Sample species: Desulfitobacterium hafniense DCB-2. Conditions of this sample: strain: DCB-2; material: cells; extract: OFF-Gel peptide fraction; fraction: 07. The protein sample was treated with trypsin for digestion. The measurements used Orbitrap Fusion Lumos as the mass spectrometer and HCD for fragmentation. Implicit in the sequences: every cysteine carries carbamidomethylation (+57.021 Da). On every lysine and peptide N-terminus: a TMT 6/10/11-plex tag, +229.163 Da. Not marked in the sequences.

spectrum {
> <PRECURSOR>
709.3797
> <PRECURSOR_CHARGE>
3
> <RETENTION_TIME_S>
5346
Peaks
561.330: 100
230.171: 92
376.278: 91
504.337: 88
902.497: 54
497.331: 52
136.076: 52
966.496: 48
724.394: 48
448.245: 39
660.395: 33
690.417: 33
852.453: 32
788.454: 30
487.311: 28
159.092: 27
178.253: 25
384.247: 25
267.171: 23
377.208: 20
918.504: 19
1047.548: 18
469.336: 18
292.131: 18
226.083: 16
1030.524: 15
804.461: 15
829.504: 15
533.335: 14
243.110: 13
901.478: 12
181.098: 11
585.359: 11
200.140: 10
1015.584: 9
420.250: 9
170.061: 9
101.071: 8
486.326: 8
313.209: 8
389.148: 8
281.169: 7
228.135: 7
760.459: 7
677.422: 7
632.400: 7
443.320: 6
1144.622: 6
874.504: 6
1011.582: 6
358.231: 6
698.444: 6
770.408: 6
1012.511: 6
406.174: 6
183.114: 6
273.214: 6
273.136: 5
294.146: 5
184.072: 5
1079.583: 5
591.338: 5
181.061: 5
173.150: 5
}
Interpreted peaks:
ion	m/z
y1 +K	376.278
y2 +Q	504.337
y3 +W	690.417
y4 +N	804.461
y5 +N	918.504
y6 +E	1047.548
b1 +M[+15.9949]	377.208
b2 +A	448.245
b3 +I	561.330
b4 +Y	724.394
b5 +Q	852.453
b6 +N	966.496
b7 +I	1079.583
y2-H2O	486.326
y2-NH3	487.311
y5-NH3	901.478
y6-NH3	1030.524
b2-CH4SO	384.247
b3-CH4SO	497.331
b4-CH4SO	660.395
b5-CH4SO	788.454
b6-CH4SO	902.497
b7-CH4SO	1015.584
b8-CH4SO	1144.622
a2	420.250
a3	533.335
internal NI-CO	200.140
internal NI	228.135
internal QN	243.110
internal YQ	292.131
internal YQN	406.174
imm Q	101.071
imm Y	136.076
imm W	159.092
cleaved tag	230.171
Sequences that fit:
  M[+15.9949]AIYQNIENNWQK, 99%
Error: +6.6 ppm
Share of listed intensity explained: 81%
Cleavages seen: 12 of 12